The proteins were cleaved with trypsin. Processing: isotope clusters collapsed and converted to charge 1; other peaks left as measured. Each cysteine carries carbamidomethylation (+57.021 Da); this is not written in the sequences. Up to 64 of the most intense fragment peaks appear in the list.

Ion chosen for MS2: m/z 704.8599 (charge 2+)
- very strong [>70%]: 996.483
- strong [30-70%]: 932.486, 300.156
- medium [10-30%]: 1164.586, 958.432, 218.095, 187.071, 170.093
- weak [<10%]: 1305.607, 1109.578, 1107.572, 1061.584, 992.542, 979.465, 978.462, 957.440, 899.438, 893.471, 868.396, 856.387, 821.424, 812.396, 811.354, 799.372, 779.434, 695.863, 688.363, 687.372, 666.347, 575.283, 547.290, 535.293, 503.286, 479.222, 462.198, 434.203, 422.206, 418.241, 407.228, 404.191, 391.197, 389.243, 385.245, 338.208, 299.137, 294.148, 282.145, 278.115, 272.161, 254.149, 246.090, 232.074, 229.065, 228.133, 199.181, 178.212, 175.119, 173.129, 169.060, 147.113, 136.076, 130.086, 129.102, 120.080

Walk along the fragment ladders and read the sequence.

Taking the precursor at m/z 704.8599 with its charge of 2+, we get a neutral mass of 1407.705 Da.

In the y series, reading runs from the C-terminus and begins at water plus a proton (19.018):
y1 147.113: +128.095 = K
y2 294.148: +147.035 = M(+15.99)
y3 422.206: +128.058 = Q
y4 535.293: +113.087 = L/I
y6 812.396: +277.103 = perhaps N + Y (order unknown)
y7 899.438: +87.042 = S
y8 996.483: +97.045 = P
y9 1109.578: +113.095 = L/I
Remaining mass between the last y ion and MH+: 299.13 = a gap that this step does not resolve

Starting from a proton (1.007), the b series reads from the N-terminus:
b 187.071: +186.064 = perhaps W, or A + D, or E + G (order unknown)
b 300.156: +113.085 = L/I

Reading, N- to C-terminus: (186.064 Da)LLPS(277.103 Da)LQM[Oxidation]K (unresolved stretches are given as masses). L is written for L/I.

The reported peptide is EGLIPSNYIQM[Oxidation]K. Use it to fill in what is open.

EG weighs 186.064, for the gap of 186.064.
NY weighs 277.106, for the gap of 277.103.
The whole peptide comes to 1407.707 Da, against 1407.705 measured.

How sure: 99%
Explained peaks: 996.483 y8, 932.486 y8-64, 300.156 b3, 187.071 b2, 272.161 a3, 282.145 b3-18, 462.198 internal PSNY, 147.113 y1, 899.438 y7, 979.465 y8-17, 575.283 internal PSNYI, 169.060 b2-18, 535.293 y4, 422.206 y3, 129.102 y1-18, 130.086 y1-17, 812.396 y6, 299.137 internal PSN, 136.076 Y immonium, 978.462 y8-18, 391.197 internal NYI, 695.863 parent-18^2, 1109.578 y9, 278.115 internal NY, 294.148 y2